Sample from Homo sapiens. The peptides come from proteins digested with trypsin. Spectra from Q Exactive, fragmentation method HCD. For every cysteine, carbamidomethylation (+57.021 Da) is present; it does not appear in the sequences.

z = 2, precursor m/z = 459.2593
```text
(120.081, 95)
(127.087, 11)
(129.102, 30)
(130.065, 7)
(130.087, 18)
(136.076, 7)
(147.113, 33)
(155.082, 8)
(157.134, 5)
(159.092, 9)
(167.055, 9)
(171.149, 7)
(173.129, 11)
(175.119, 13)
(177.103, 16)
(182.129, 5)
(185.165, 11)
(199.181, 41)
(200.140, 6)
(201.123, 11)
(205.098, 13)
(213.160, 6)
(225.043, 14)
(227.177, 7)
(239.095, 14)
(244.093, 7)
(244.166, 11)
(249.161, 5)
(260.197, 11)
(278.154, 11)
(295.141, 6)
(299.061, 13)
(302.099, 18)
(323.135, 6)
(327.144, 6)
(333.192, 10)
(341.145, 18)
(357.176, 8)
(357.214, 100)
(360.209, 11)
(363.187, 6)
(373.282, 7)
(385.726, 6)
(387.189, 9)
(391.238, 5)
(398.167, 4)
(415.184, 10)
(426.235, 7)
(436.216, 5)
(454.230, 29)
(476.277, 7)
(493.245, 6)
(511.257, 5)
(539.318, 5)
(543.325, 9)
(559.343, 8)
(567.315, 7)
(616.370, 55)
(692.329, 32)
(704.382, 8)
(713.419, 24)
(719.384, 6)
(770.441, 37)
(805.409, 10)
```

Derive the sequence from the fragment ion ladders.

The precursor appears at m/z 459.2593 with charge 2+; its neutral mass is 916.504 Da.

y series, read from the C-terminus, starting from water plus a proton (19.018):
y1 147.113: +128.095 = K
y2 260.197: +113.084 = L/I
y3 373.282: +113.085 = L/I
y(n) 559.343: +186.061 = a gap that may be W, or A + D, or E + G (this step gives no order)
y(n) 616.370: +57.027 = G
y(n) 713.419: +97.049 = P
y(n) 770.441: +57.022 = G
Between the last y ion and the whole peptide (MH+): 147.07 = F

Together the steps give FGPG{186.061}LLK, with each open stretch written as its mass. I and L are not distinguished.

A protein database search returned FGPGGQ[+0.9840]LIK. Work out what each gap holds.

- GQ[+0.9840]: calculated 186.064, observed 186.061
Peptide mass: 916.502 Da (calculated).

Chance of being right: 95%
Fragment annotation:
357.214  y7(2+)
120.081  immonium F
616.370  y6
199.181  internal LI-CO
770.441  y8
147.113  y1
129.102  y1-H2O
454.230  internal PGGQ[+0.9840]L
713.419  y7
341.145  internal PGGQ[+0.9840]
130.087  y1-NH3
177.103  a2
205.098  b2
127.087  internal GP-CO
260.197  y2
357.176  internal GGQ[+0.9840]L
559.343  y5
155.082  internal GP
567.315  internal PGGQ[+0.9840]LI
244.093  internal GGQ[+0.9840]
373.282  y3
227.177  internal LI
385.726  y8(2+)